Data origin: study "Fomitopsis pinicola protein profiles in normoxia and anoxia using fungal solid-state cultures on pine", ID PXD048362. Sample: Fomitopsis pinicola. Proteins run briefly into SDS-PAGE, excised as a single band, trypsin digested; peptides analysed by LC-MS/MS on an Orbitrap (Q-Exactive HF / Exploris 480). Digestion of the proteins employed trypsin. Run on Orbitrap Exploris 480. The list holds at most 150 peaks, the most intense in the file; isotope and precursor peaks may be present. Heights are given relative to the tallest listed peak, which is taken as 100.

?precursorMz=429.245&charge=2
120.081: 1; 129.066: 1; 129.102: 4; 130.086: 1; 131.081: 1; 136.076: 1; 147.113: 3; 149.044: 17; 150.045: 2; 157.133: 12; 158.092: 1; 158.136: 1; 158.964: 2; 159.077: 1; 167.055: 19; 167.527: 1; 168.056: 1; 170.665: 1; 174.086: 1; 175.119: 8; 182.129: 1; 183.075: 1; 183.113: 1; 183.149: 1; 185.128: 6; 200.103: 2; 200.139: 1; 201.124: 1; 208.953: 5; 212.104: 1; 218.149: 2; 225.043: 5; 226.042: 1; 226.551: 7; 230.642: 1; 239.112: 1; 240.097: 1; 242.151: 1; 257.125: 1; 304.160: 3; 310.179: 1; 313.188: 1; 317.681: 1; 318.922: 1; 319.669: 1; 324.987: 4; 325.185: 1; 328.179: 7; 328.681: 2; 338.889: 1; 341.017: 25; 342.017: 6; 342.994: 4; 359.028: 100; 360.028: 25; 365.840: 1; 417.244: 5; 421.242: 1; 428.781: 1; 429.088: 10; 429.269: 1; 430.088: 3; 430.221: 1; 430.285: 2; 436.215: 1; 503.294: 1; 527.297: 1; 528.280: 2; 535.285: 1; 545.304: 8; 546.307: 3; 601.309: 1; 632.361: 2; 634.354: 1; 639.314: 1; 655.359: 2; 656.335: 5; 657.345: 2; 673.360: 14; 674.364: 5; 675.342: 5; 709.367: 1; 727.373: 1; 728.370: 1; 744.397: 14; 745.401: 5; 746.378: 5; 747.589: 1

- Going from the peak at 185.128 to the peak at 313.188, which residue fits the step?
  Subtraction gives 128.060, which matches the residue mass of glutamine (Q) (128.059).

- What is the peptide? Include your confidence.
  LAQQLER
Posterior probability: 0.99

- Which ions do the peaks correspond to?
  [(157.133, "a2"), (158.092, "y1-NH3"), (158.136, "a2+i"), (175.119, "y1"), (185.128, "b2"), (304.160, "y2"), (313.188, "b3"), (328.179, "y5-H2O²⁺"), (328.681, "y5-H2O²⁺+i"), (417.244, "y3"), (527.297, "y4-H2O"), (528.280, "y4-NH3"), (545.304, "y4"), (546.307, "y4+i"), (656.335, "y5-NH3"), (673.360, "y5"), (674.364, "y5+i"), (727.373, "y6-NH3"), (744.397, "y6"), (745.401, "y6+i")]

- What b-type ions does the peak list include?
  b2 and b3.

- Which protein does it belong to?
  Prohibitin (FOMPIDRAFT_1021463, S8G4B0, Fomitopsis schrenkii), residues 10 to 16.